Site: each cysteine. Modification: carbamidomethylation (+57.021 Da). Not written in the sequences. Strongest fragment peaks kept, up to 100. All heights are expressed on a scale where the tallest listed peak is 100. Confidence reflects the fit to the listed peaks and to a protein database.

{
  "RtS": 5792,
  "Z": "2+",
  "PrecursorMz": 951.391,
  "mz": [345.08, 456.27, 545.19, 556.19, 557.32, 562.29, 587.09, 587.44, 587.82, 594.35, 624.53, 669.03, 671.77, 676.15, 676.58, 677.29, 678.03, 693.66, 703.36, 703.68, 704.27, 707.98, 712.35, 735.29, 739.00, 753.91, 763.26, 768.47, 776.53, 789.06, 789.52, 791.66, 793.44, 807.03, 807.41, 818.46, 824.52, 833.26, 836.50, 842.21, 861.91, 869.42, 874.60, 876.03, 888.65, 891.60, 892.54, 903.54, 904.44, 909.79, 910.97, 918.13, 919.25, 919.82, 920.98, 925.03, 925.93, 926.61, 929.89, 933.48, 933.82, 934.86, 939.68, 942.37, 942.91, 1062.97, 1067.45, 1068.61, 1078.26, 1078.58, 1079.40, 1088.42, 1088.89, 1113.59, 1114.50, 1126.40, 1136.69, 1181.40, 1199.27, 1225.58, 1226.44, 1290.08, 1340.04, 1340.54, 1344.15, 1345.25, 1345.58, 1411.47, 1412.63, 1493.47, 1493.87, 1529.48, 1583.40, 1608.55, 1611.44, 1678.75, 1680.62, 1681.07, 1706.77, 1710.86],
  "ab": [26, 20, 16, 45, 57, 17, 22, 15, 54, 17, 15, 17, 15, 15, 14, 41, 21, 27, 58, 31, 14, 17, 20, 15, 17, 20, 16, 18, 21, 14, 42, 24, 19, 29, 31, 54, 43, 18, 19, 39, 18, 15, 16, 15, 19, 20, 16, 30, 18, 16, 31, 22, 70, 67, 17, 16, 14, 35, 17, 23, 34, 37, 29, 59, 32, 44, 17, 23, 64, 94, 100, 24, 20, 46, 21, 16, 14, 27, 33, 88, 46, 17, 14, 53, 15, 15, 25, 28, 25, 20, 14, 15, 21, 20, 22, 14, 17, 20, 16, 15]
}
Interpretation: AFTGNADM[Oxidation]PYDFFM[Oxidation]SR (prob. 99%)
Mods: oxidation on M8 and oxidation on M14 | Theoretical neutral mass: 1900.7760 Da | Backbone bonds with an ion: 9 of 15 | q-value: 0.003 | Source protein: Inositol 2-dehydrogenase (AB1Y20_012288, A0AB34K2N9) | Position in protein: 345-360 | Precursor neutral mass: 1900.767 Da | Residues the ladder does not order: A1-F2, T3-N5, P9-Y10, M14-R16
Matched peaks: b6-NH3+ 545.19; y4+ 556.19; b6+ 562.29; b7+ 677.29; y5+ 703.36; y6+ 818.46; b8+ 824.52; y14++ 842.21; precursor-H2O++ 942.37; b10-NH3+ 1067.45; y8+ 1078.58; b11-H2O+ 1181.40; b11+ 1199.27; y9+ 1225.58; y9+ 13C 1226.44; y10+ 1340.54; y11+ 1411.47; y11+ 13C 1412.63; b13+ 1493.47

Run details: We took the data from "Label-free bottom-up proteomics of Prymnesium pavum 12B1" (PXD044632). The sample analysed here came from Prymnesium parvum. The sample: strain: 12B1; material: lyophilized cell pellet; extract: tryptic peptides (urea/SDS lysate). Enzyme: trypsin. These are CID spectra acquired on Orbitrap Fusion. Fragments were measured at unit resolution, so match them within 0.5 m/z.